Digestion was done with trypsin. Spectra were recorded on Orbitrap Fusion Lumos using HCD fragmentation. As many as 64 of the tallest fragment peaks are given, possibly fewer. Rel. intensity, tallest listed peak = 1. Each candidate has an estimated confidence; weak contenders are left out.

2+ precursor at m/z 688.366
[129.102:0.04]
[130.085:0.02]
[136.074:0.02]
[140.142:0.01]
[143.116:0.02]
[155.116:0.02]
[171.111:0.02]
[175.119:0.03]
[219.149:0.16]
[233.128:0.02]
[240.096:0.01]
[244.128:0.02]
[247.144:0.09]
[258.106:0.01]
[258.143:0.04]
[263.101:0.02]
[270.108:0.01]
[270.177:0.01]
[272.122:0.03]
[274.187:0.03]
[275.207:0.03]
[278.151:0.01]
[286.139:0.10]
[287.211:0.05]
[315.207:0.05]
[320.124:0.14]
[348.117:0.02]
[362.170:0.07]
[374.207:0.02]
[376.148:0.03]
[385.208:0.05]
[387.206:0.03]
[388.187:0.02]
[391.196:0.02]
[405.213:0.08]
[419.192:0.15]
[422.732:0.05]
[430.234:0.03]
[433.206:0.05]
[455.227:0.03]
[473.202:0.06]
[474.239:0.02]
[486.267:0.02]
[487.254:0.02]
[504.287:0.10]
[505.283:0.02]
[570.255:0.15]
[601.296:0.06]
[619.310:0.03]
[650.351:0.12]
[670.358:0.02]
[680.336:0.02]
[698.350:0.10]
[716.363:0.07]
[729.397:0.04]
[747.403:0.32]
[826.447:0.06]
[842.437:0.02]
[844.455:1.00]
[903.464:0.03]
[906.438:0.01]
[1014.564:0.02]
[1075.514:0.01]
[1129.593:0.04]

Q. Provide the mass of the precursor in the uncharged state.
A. (m/z − 1.00728) × 2 = 1374.717 Da.

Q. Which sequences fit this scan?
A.
* VFDGIPPPYDKK (99%)

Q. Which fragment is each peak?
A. 275.21 (y2) | 650.35 (y5) | 747.40 (y6) | 374.21 (y6^2+) | 844.46 (y7) | 422.73 (y7^2+) | 1014.56 (y9) | 1129.59 (y10) | 247.14 (b2) | 362.17 (b3) | 419.19 (b4) | 129.10 (y1-18) | 130.09 (y1-17) | 729.40 (y6-18) | 826.45 (y7-18) | 219.15 (a2) | 391.20 (a4) | 143.12 (internal GI-28) | 171.11 (internal GI) | 244.13 (internal DK) | 263.10 (internal FD) | 286.14 (internal DGI) | 320.12 (internal FDG) | 376.15 (internal PYD) | 433.21 (internal FDGI) | 455.23 (internal PPPY) | 473.20 (internal PPYD) | 570.26 (internal PPPYD) | 601.30 (internal PPYDK) | 698.35 (internal PPPYDK) | 136.07 (immonium Y)

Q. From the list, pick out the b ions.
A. b2, b3 and b4.

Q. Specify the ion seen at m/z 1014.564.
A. Ion y9 is the peak at m/z 1014.564: the last 9 residues (GIPPPYDKK), charge 1+.

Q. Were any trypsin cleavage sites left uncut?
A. 1, C-terminal to K11.